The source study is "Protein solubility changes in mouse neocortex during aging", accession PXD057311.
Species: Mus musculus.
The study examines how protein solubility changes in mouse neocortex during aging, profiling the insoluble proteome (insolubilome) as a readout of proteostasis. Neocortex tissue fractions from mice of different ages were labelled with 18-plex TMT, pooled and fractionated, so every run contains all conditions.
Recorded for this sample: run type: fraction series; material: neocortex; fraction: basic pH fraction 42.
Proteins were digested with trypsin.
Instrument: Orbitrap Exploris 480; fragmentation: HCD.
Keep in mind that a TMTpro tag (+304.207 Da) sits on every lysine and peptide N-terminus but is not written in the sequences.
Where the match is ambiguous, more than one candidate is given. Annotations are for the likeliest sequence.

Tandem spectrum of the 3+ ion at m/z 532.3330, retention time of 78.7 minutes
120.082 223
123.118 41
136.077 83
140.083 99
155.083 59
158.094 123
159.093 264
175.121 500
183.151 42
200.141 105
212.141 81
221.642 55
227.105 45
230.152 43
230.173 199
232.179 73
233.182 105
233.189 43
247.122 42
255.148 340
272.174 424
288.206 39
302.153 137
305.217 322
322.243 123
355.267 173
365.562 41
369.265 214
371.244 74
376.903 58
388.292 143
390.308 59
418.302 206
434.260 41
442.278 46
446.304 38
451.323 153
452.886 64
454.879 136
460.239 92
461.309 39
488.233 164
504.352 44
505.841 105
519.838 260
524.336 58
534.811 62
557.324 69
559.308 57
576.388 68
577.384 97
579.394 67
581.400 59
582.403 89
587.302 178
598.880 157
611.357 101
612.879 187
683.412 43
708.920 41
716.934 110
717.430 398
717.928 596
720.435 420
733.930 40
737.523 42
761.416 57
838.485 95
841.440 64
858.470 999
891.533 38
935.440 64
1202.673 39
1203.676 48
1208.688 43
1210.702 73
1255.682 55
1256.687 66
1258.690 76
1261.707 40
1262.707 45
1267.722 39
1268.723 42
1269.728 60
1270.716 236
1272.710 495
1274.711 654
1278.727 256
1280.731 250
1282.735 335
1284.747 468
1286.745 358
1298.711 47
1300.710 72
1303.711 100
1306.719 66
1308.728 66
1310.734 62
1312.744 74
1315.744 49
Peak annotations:
mz,ion
175.121,y1
272.174,y2
371.244,y3
557.324,y4
761.416,y6
858.470,y7
737.523,b1
369.265,b1 2+
446.304,b3 2+
519.838,b4 2+
612.879,b5 2+
158.094,y1-NH3
255.148,y2-NH3
841.440,y7-NH3
302.153,int PGF
488.233,int PGFW
587.302,int PGFWV
120.082,Imm-F
159.093,Imm-W
305.217,intact tag
Candidates:
  KPGFWVPR (0.99)
PTMs: only the fixed ones; Molecular formula: C65[13C]14H121N15[15N]4O15; Monoisotopic mass: 1593.9641 Da; Precursor error: +8.2 ppm; Cleavages seen: 7 of 7